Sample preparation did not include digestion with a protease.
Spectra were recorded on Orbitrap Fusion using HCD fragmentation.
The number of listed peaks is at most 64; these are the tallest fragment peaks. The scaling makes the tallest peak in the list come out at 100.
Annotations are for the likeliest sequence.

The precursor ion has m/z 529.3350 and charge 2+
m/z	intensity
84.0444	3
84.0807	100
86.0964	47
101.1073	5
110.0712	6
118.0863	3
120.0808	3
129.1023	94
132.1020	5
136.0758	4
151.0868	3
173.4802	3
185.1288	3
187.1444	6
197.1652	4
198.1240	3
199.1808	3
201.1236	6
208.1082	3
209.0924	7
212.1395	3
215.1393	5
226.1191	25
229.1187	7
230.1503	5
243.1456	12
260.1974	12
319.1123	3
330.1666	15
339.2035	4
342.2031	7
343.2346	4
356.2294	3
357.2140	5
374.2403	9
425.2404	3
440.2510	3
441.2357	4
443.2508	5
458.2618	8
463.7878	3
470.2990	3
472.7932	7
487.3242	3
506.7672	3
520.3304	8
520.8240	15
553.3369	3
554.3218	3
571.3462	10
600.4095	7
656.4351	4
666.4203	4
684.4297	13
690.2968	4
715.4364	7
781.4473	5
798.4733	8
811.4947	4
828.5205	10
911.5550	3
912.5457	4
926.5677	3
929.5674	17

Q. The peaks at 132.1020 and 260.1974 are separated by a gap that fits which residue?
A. A gap of 128.0954 fits lysine (K), residue mass 128.0950.

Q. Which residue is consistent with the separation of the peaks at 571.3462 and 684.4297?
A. Delta = 113.0835; match: leucine or isoleucine (L/I) (residue mass 113.0841).

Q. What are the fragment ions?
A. y1 132.10, y2 260.20, y3 374.24, y4 487.32, y5 600.41, y6 715.44, y7 828.52, y8 929.57, b2 230.15, b3 343.23, b4 458.26, b5 571.35, b6 684.43, b7 798.47, b8 926.57, b8(2+) 463.79, y3-H2O 356.23, y3-NH3 357.21, y4-NH3 470.30, y7-NH3 811.49, y8-H2O 911.56, y8-NH3 912.55, b2-H2O 212.14, b4-H2O 440.25, b4-NH3 441.24, b5-H2O 553.34, b5-NH3 554.32, b6-H2O 666.42, b7-NH3 781.45, a1 101.11, a6 656.44, precursor-H2O(2+) 520.33, precursor-NH3(2+) 520.82, TLD internal 330.17, LDL internal 342.20, TLDL internal 443.25, imm(K-NH3) 84.08, imm(L/I) 86.10

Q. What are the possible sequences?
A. KTLDLINKL (0.99)